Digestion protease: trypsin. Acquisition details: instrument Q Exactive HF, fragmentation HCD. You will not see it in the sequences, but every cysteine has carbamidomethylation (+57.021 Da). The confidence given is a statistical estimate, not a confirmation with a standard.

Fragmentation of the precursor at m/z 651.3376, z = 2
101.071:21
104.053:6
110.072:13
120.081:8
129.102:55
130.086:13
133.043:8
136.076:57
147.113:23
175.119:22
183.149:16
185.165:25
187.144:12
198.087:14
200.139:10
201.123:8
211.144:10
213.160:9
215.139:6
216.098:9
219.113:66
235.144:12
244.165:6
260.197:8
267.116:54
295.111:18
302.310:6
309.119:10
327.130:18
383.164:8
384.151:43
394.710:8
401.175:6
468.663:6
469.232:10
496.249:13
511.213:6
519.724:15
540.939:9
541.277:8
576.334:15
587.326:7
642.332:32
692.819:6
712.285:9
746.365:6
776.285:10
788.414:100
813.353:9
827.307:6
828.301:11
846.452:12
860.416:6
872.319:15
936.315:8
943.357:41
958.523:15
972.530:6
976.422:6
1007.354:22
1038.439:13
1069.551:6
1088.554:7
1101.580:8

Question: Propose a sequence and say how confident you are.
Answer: QSQGIPDTQSLK
How sure: confident, 99%

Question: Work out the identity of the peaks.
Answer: 788.414 -> y7; 129.102 -> y1-H2O; 384.151 -> b4-NH3; 642.332 -> p-H2O++; 147.113 -> y1; 101.071 -> a1; 327.130 -> b3-NH3; 576.334 -> y5; 958.523 -> y9; 198.087 -> b2-H2O; 130.086 -> y1-NH3; 496.249 -> b5-H2O; 216.098 -> b2; 260.197 -> y2; 394.710 -> y7++; 383.164 -> b4-H2O; 1069.551 -> y10-NH3; 401.175 -> b4

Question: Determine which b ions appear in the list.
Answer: b2 and b4.